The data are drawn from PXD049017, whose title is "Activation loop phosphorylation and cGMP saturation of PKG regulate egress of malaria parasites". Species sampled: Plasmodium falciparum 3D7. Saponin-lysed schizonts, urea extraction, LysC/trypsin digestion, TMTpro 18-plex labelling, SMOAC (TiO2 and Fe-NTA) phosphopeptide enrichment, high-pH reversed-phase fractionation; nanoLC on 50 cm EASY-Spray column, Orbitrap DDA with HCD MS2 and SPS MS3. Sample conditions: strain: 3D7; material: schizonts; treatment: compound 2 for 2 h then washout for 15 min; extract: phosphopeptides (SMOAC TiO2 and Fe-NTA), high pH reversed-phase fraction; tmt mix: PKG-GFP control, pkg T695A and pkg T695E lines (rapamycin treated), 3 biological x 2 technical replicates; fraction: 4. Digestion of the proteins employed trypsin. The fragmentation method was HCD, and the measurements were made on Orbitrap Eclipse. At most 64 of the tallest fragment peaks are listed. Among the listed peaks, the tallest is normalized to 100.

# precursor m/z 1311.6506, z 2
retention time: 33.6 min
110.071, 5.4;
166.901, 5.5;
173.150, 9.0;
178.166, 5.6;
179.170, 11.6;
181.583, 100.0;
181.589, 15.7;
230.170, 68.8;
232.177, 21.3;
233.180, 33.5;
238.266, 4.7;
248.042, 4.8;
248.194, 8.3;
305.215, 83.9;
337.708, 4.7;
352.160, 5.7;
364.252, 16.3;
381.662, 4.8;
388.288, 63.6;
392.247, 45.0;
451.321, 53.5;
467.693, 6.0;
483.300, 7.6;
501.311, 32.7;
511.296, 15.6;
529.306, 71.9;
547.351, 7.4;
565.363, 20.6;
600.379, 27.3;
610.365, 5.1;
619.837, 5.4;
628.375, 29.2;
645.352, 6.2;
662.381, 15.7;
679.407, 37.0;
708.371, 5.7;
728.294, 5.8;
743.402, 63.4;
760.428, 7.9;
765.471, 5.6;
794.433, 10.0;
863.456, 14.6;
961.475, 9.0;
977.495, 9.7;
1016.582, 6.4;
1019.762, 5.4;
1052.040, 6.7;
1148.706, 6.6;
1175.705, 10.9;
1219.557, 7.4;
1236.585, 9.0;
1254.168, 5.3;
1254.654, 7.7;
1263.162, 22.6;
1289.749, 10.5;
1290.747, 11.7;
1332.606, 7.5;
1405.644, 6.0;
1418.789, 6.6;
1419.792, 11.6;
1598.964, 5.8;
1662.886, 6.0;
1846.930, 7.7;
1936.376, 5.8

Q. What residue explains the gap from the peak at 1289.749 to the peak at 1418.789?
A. That is a gap of 129.040, so it matches glutamate (E) (residue mass 129.043).

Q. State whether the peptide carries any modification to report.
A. Yes. To report: a TMTpro tag on the N-terminus, a TMTpro tag on K5, phosphorylation on S10 and a TMTpro tag on K14.

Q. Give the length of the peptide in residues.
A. Length: 14 residues.

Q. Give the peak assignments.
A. 451.32 (y1 +K(tmtpro)), 565.36 (y2 +N), 679.41 (y3 +N), 794.43 (y4 +D), 392.25 (b1 +(tmtpro)-S), 529.31 (b2 +H), 628.38 (b3 +V), 743.40 (b4 +D), 1175.71 (b5 +K(tmtpro)), 1289.75 (b6 +N), 1418.79 (b7 +E), 547.35 (y2-H2O), 662.38 (y3-NH3), 863.46 (y5-H3PO4), 977.50 (y6-H3PO4), 511.30 (b2-H2O), 610.37 (b3-H2O), 364.25 (a1), 501.31 (a2), 600.38 (a3), 352.16 (HVD internal), 110.07 (imm(H)), 305.22 (whole tag), 1290.75 (b6 iso1)

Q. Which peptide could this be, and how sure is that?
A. (tmtpro)-SHVDK(tmtpro)NEENS(ph)DNNK(tmtpro)
ID confidence: secure